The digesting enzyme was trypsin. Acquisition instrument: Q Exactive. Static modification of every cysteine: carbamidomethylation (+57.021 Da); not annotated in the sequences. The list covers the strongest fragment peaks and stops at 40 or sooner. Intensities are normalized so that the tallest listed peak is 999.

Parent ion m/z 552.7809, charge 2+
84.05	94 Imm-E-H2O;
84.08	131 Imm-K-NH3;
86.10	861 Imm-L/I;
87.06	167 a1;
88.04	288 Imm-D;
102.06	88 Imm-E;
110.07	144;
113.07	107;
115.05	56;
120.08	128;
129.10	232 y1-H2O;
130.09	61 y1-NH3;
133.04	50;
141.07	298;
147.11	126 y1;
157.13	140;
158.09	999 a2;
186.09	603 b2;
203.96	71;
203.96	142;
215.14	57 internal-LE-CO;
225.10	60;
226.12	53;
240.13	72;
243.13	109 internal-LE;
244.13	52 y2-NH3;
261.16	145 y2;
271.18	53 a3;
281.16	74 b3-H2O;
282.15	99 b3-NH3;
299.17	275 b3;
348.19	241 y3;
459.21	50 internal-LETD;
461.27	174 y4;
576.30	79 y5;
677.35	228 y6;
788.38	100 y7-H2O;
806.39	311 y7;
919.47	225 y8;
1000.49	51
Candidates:
1. NALETDLSNK (very high, 99%)
Monoisotopic mass: 1103.5459 Da; Precursor error: +1.2 ppm; Explained intensity: 81%; Bonds covered: 8 of 9; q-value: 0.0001; Precursor neutral mass: 1103.547 Da